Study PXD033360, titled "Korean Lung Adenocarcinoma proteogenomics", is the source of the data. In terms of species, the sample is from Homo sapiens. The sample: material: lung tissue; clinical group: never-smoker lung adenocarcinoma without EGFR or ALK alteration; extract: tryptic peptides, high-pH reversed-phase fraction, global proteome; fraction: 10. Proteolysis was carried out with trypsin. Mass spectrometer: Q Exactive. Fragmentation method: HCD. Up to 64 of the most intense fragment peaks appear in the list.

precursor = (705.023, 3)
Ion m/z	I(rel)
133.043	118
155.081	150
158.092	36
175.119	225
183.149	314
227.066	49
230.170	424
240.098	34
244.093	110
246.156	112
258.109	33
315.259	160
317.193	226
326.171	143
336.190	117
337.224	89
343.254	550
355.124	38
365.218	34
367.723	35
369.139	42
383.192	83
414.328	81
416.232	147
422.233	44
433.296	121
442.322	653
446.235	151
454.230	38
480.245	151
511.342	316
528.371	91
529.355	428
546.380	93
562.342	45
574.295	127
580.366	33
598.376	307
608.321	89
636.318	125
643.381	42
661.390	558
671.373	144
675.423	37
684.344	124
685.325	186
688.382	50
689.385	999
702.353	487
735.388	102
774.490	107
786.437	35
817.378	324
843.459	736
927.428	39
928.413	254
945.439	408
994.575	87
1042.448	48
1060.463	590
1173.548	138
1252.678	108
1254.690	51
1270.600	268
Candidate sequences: {"(tmt)-LVSC(cam)PGPLDQDQQEAAR": "secure"}
Modifications: a TMT 6/10/11-plex tag on the N-terminus and carbamidomethylation on C4; Chemical formula: C85[13C]4H146N25[15N]O31S; Calculated monoisotopic mass: 2112.0473 Da; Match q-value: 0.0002; From protein: Mesothelin (MSLN, Q13421); Location: 208-224; Precursor neutral mass: 2112.047 Da
Fragment ions: 175.12 is y1, 246.16 is y2, 317.19 is y3, 446.24 is y4, 574.30 is y5, 702.35 is y6, 817.38 is y7, 945.44 is y8, 1060.46 is y9, 1173.55 is y10, 1270.60 is y11, 343.25 is b1, 442.32 is b2, 529.36 is b3, 689.39 is b4, 786.44 is b5, 843.46 is b6, 158.09 is y1-NH3, 684.34 is y6-H2O, 685.33 is y6-NH3, 927.43 is y8-H2O, 928.41 is y8-NH3, 1042.45 is y9-H2O, 511.34 is b3-H2O, 671.37 is b4-H2O, 315.26 is a1, 414.33 is a2, 661.39 is a4, 155.08 is internal PG, 240.10 is internal QE-H2O, 244.09 is internal DQ, 258.11 is internal QE, 326.17 is internal PLD, 365.22 is internal PGPL, 383.19 is internal GPLD, 454.23 is internal PLDQ, 480.25 is internal PGPLD, 133.04 is imm C(cam), 230.17 is whole tag
Likely also present: (tmt)-ADGYVLEGK(tmt) (2+), giving 416.23 is b2, 433.30 is y2, 562.34 is y3, 636.32 is b4, 675.42 is y4, 735.39 is b5, 774.49 is y5, 994.58 is y7